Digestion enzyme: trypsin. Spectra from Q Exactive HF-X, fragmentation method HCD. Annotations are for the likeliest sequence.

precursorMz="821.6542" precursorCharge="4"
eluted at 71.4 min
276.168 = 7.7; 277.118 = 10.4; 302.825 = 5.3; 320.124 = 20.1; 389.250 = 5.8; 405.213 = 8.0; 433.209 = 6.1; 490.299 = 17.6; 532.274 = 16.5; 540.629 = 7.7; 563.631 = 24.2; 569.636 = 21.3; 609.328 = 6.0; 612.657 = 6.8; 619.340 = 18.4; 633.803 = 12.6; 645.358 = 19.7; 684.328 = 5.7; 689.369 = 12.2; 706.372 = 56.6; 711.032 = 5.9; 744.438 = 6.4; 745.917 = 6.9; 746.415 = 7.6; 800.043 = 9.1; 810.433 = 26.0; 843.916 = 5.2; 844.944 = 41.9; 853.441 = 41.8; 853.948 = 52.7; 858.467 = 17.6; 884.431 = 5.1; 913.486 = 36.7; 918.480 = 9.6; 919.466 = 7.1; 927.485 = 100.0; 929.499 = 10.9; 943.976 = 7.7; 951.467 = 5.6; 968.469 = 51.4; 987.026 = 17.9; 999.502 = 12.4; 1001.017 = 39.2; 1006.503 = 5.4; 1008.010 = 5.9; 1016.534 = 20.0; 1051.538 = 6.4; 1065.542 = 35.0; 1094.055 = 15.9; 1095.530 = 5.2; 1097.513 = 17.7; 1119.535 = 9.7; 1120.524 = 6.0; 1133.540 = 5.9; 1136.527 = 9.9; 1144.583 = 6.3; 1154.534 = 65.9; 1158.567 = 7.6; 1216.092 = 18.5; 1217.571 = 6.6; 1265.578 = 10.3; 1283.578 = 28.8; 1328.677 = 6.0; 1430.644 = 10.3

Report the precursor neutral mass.
3282.588 Da [(m/z − 1.00728) × 4].

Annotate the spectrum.
y2 +TR: 276.168
y3 +L: 389.250
y4 +T: 490.299
y5 +E: 619.340
y6 +S: 706.372
y7 +F: 853.441
y8 +D: 968.469
y9 +E: 1097.513
y10 +G: 1154.534
y11 +E: 1283.578
y12 +F: 1430.644
b12++: 689.369
b13++ +I: 745.917
b14++ +E: 810.433
b14+++: 540.629
b15++ +S: 853.948
b15+++: 569.636
b16++ +F: 927.485
b17++ +F: 1001.017
b18++ +E: 1065.542
b19++ +G: 1094.055
b20++ +E: 1158.567
b21++ +D: 1216.092
y10-H2O: 1136.527
y11-H2O: 1265.578
b15-H2O++: 844.944
b16-H2O++: 918.480
internal FE: 277.118
b13++ isotope: 746.415

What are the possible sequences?
RALSSQHQARIEIESFFEGEDFSETLTR - 0.99

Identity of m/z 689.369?
The identity of the m/z 689.369 peak is b12++: the first 12 residues (RALSSQHQARIE), charge 2+.

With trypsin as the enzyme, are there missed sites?
2 skipped, after R1 and R10.